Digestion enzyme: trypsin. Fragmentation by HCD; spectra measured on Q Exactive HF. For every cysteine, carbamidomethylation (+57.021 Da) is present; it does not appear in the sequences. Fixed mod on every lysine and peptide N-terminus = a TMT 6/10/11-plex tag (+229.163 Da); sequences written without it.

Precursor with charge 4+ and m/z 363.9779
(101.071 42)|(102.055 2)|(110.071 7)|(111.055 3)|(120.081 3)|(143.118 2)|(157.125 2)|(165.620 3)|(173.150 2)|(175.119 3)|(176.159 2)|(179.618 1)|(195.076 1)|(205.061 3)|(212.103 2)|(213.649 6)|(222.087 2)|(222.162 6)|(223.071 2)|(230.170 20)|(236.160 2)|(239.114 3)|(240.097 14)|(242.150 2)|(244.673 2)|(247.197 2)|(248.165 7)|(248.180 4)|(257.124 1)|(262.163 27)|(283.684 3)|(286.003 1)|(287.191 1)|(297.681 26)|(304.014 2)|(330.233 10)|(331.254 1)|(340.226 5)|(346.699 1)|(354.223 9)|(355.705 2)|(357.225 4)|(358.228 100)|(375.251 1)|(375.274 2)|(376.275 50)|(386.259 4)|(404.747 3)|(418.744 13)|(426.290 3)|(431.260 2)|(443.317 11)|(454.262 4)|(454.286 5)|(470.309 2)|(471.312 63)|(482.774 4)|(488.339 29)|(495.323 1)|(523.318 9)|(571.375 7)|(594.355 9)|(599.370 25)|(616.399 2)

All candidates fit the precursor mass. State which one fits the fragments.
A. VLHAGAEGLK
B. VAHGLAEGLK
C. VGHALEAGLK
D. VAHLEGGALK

C
Matches among the b and y ions: 4 for A, 6 for B, 10 for C and 3 for D.

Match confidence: high
Identified fragments:
ion	m/z
y1	376.275
b2	386.259
b3	523.318
b3^2+	262.163
b4	594.355
b4^2+	297.681
b5^2+	354.223
b6^2+	418.744
b7^2+	454.262
b8^2+	482.774
a3	495.323
internal-AGL	242.150
E immonium	102.055
H immonium	110.071
intact tag	230.170